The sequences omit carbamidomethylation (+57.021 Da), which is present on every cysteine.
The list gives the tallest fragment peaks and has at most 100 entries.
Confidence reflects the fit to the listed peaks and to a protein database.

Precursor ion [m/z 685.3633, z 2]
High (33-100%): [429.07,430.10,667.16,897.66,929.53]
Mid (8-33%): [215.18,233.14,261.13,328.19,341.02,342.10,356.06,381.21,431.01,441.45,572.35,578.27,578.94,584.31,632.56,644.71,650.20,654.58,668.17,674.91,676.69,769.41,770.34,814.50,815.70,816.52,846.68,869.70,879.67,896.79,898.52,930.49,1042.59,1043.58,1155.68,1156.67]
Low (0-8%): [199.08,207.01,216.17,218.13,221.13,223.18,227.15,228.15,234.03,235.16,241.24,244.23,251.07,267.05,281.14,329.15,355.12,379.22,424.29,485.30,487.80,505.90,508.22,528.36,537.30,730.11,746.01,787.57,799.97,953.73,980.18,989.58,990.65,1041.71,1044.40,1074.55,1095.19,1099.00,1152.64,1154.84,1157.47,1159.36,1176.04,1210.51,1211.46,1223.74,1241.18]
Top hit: TIILCSPGFYAK
ID confidence: 0.99
Modifications: only the fixed ones | Calculated mass: 1368.7112 Da | Residues whose order the peaks leave open: T1-I2, S6-G8
Marked peaks: 929.53: y8, 676.69: parent-H2O^2+, 769.41: y7, 1042.59: y9, 930.49: y8 isotope, 1155.68: y10, 328.19: b3, 770.34: y7 isotope, 215.18: b2, 441.45: b4, 814.50: a8, 381.21: y3, 1156.67: y10 isotope, 989.58: b9, 1152.64: b10, 528.36: y4, 1223.74: b11, 990.65: b9 isotope, 218.13: y2

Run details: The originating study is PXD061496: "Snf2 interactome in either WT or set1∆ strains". The biological material was derived from Saccharomyces cerevisiae. The study asks whether the histone H3K4 methyltransferase complex SET1C/COMPASS interacts with and methylates the SWI/SNF remodeler subunit Snf2 in vivo. GFP-tagged Snf2 was affinity-purified with GFP nanobodies from wild-type and set1 deletion yeast strains (three biological replicates each, plus untagged controls), and co-purifying proteins and modifications were identified by LC-MS/MS. Experimental condition: material: Snf2-GFP affinity purification; extract: GFP nanobody pull-down, in-gel trypsin digest. Digestion of the proteins employed trypsin. Instrument used: Orbitrap Fusion. The fragment scans are low resolution (about ±0.5 m/z).